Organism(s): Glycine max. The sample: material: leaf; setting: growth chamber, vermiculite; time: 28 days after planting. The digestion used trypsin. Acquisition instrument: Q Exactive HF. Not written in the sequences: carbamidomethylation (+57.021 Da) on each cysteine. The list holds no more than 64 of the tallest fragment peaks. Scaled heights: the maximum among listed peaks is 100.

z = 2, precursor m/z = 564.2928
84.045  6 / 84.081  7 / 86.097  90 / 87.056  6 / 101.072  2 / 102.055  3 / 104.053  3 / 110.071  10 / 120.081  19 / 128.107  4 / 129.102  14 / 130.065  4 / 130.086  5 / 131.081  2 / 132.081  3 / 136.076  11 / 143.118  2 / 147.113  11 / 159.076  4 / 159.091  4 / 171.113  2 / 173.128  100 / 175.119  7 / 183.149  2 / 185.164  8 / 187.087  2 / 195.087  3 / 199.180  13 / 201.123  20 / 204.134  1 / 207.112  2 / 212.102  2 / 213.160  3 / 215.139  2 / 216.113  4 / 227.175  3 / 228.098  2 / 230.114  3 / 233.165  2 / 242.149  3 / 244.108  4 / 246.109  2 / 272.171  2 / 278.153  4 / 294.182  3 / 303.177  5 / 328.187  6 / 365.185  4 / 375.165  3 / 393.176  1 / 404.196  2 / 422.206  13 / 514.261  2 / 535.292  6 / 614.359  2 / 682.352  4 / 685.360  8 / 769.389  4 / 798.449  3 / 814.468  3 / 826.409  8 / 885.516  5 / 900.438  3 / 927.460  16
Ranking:
  SITGSFIGSMK (confidence 0.99)
Modified residues: none
Elemental formula: C49H82N12O16S
Monoisotopic mass: 1126.5692 Da
Mass error: +1.6 ppm
Share of listed intensity explained: 68%
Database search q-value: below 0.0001
Peaks accounted for:
84.045  6 [?] / 84.081  7 [K-NH3 immonium] / 86.097  90 [L/I immonium] / 87.056  6 [?] / 101.072  2 [?] / 102.055  3 [?] / 104.053  3 [M immonium] / 110.071  10 [?] / 120.081  19 [F immonium] / 128.107  4 [?] / 129.102  14 [y1-H2O] / 130.065  4 [?] / 130.086  5 [y1-NH3] / 131.081  2 [internal TG-CO] / 132.081  3 [?] / 136.076  11 [?] / 143.118  2 [internal IG-CO] / 147.113  11 [y1] / 159.076  4 [internal TG] / 159.091  4 [?] / 171.113  2 [internal IG] / 173.128  100 [a2] / 175.119  7 [?] / 183.149  2 [?] / 185.164  8 [?] / 187.087  2 [?] / 195.087  3 [?] / 199.180  13 [?] / 201.123  20 [b2] / 204.134  1 [?] / 207.112  2 [?] / 212.102  2 [?] / 213.160  3 [?] / 215.139  2 [internal IT] / 216.113  4 [?] / 227.175  3 [?] / 228.098  2 [internal TGS-H2O] / 230.114  3 [?] / 233.165  2 [?] / 242.149  3 [?] / 244.108  4 [?] / 246.109  2 [internal TGS] / 272.171  2 [?] / 278.153  4 [y2] / 294.182  3 [?] / 303.177  5 [?] / 328.187  6 [?] / 365.185  4 [y3] / 375.165  3 [?] / 393.176  1 [internal TGSF] / 404.196  2 [y4-H2O] / 422.206  13 [y4] / 514.261  2 [?] / 535.292  6 [y5] / 614.359  2 [?] / 682.352  4 [y6] / 685.360  8 [?] / 769.389  4 [y7] / 798.449  3 [?] / 814.468  3 [?] / 826.409  8 [y8] / 885.516  5 [?] / 900.438  3 [?] / 927.460  16 [y9]